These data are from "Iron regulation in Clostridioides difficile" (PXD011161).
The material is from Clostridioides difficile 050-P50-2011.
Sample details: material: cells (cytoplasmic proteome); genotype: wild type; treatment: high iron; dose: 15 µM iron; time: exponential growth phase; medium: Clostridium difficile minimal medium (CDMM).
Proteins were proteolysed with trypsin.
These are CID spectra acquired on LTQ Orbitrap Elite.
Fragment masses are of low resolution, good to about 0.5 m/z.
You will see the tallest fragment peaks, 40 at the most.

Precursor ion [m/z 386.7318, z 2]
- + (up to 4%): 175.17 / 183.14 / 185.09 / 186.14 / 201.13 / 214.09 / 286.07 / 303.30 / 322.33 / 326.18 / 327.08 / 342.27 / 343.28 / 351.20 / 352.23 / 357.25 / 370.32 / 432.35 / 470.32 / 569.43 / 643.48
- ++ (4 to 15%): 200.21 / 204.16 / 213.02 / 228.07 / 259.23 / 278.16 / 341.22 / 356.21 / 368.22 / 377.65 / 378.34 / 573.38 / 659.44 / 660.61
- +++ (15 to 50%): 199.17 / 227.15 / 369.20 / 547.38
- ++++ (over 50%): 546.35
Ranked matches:
1. LLNEVGK (prob. 0.99)
Calculated monoisotopic mass: 771.4491 Da; Intensity explained: 61%; Bonds covered: 5 of 6; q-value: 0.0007
Fragment assignments:
204.16,y2
303.30,y3
432.35,y4
546.35,y5
659.44,y6
227.15,b2
341.22,b3
470.32,b4
569.43,b5
199.17,a2
377.65,prec-H2O^2
547.38,y5 iso1